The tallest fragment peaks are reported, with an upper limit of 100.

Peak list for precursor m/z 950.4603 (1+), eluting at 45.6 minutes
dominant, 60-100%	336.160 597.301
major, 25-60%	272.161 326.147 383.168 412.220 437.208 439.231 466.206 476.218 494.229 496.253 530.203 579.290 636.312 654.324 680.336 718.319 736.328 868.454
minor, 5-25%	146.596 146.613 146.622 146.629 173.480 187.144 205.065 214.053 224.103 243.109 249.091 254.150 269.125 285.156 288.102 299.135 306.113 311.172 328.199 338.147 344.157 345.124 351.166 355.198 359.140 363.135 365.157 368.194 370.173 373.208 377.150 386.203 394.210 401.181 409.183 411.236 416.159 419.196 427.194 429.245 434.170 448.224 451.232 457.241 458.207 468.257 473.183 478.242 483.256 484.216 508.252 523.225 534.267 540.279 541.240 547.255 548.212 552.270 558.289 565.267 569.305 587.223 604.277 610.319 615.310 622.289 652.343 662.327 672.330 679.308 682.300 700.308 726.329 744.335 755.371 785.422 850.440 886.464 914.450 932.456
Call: TLGGGAGTM[Oxidation]GL
Assignment confidence: 99%
Elemental formula: C38H67N11O15S
Calculated mass: 949.4539 Da
Precursor error: -0.9 ppm
Observed mass: 949.453 Da
Residues whose order the peaks leave open: T1-L2, M9-L11
Annotated peaks:
a2: 187.144
internal-GGGA: 243.109
b3: 272.161
internal-LGGG: 285.156
internal-GTM[Oxidation]-H2O: 288.102
internal-GTM[Oxidation]: 306.113
y3: 336.160
internal-GTM[Oxidation]G: 363.135
b5-H2O: 368.194
y4-CH4SO: 373.208
internal-AGTM[Oxidation]: 377.150
b5: 386.203
y4-H2O: 419.196
a6: 429.245
y4: 437.208
b6-H2O: 439.231
b6: 457.241
y5-H2O: 476.218
y5: 494.229
b7-H2O: 496.253
y6-H2O: 547.255
y7-CH4SO: 558.289
y6: 565.267
b8-H2O: 597.301
y7-H2O: 604.277
b8: 615.310
y7: 622.289
y9-CH4SO: 672.330
y8: 679.308
y9-H2O: 718.319
y9: 736.328
b9-H2O: 744.335
b10-CH4SO: 755.371
y10-CH4SO: 785.422
prec-CH4SO: 886.464
prec-H2O: 932.456

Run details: Biological source: Homo sapiens. The sample: run type: fraction series; strain: SK-N-MC expressing HLA-A*02:01; material: cells; health: Ewing sarcoma; treatment: untreated; extract: HLA class I peptides (bb7.2 immunoprecipitation); fraction: 8. Protease treatment was omitted before the peptides were measured. Source instrument: Orbitrap Fusion.